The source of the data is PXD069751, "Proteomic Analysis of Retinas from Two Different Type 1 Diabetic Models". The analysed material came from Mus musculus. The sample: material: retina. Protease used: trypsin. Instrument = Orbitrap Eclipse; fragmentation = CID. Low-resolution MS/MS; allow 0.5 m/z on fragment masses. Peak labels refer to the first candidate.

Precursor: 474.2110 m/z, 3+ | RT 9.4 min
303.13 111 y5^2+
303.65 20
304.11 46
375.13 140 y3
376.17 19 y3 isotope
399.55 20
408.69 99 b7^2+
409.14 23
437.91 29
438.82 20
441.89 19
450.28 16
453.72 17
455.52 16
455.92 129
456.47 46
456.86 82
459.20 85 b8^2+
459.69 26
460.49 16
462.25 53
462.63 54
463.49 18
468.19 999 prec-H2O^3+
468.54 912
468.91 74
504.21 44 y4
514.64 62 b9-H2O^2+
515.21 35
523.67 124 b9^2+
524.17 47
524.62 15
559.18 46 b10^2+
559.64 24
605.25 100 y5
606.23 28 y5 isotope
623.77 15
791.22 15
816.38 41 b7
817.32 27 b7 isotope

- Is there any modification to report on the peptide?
  Negative.

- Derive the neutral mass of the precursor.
  Using (m/z − 1.00728) × 3, the mass is 1419.611 Da.

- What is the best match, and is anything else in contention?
  KDEQEGETEAER (high, 99%)

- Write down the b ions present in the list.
  b7, b8, b9 and b10.

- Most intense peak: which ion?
  The ion at m/z 468.19 is prec-H2O^3+, corresponding to the whole peptide after loss of water.

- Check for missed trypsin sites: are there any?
  1 missed: after K1.

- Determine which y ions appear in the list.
  y3, y4 and y5.